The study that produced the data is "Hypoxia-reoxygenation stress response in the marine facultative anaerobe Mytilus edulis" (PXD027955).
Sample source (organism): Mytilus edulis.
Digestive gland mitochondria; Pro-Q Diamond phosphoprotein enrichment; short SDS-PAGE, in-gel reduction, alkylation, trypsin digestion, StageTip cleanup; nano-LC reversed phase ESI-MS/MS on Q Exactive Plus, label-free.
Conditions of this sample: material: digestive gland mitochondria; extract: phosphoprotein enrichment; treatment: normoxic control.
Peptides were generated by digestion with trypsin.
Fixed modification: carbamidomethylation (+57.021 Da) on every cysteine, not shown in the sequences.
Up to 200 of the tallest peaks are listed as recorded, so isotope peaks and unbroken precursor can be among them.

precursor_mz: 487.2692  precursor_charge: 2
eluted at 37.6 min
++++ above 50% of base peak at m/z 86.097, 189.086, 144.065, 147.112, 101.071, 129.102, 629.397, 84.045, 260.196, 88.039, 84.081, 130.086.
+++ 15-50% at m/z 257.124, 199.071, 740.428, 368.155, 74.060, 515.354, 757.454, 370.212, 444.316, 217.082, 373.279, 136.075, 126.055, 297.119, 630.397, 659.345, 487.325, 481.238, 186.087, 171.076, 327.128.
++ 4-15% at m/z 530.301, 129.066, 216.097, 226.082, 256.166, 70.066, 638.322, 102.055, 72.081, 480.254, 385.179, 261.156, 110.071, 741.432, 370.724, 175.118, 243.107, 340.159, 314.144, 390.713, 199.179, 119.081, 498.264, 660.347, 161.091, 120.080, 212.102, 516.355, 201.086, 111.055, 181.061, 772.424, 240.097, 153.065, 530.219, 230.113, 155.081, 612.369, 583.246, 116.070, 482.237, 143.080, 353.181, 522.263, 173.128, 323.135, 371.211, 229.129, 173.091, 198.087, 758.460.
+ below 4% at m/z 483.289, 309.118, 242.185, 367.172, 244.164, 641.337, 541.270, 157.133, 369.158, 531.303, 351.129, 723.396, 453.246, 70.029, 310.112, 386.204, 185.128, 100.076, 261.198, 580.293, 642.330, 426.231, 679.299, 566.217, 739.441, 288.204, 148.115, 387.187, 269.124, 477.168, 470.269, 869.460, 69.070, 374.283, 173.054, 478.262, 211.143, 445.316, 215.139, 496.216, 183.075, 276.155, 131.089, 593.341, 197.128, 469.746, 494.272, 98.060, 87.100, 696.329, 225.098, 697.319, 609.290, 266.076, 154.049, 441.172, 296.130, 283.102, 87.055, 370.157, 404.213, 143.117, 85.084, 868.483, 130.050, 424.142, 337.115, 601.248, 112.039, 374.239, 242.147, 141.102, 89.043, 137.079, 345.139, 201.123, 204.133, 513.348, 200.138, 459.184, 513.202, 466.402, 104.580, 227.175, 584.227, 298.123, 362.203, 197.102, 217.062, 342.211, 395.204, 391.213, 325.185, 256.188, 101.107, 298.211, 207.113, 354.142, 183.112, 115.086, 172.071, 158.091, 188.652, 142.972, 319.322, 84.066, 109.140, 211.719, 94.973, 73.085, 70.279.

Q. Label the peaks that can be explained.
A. y(1) +K 147.112 | y(2) +I 260.196 | y(3) +L 373.279 | y(4) +A 444.316 | y(5) +A 515.354 | y(6) +N 629.397 | y(7) +Q 757.454 | b(2) +DT 217.082 | b(3) +Q 345.139 | b(4) +N 459.184 | b(5) +A 530.219 | y(1)-H2O 129.102 | y(1)-NH3 130.086 | y(2)-H2O 242.185 | y(6)-NH3 612.369 | y(7)-NH3 740.428 | b(2)-H2O 199.071 | b(3)-H2O 327.128 | b(4)-H2O 441.172 | b(6)-H2O 583.246 | b(6)-NH3 584.227 | b(7)-H2O 696.329 | b(7)-NH3 697.319 | a(1) 88.039 | a(2) 189.086 | prec-H2O++ 478.262 | int AA-CO 115.086 | int AA 143.080 | int AL-CO 157.133 | int NA-CO 158.091 | int AL 185.128 | int NA 186.087 | int LI-CO 199.179 | int TQ-H2O 212.102 | int LI 227.175 | int TQ 230.113 | int QN 243.107 | int AAL 256.166 | int NAA 257.124 | int ALI 298.211 | int QNA 314.144 | int QNAA 385.179 | imm T 74.060 | imm Q-NH3 84.045 | imm K-NH3 84.081 | imm L/I 86.097 | imm N 87.055 | imm Q 101.071 | imm K 101.107 | imm K-NH3 iso1 85.084 | imm L/I iso1 87.100 | a(1) iso1 89.043 | y(1)-NH3 iso1 131.089 | y(1) iso1 148.115 | y(2) iso1 261.198 | y(3) iso1 374.283 | y(4) iso1 445.316 | y(5) iso1 516.355 | y(6) iso1 630.397 | y(7)-NH3 iso1 741.432 | y(7) iso1 758.460

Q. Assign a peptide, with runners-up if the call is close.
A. DTQNAALIK (near certain)

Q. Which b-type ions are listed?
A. b2, b3, b4 and b5.

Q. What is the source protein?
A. Short-chain collagen C4 (MEDL_18867, A0A8S3R8F5), residues 50 to 58 (not unique: other genes encoding it, 1).

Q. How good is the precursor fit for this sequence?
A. The mass error is -0.2 ppm, as the calculated m/z is 487.2693.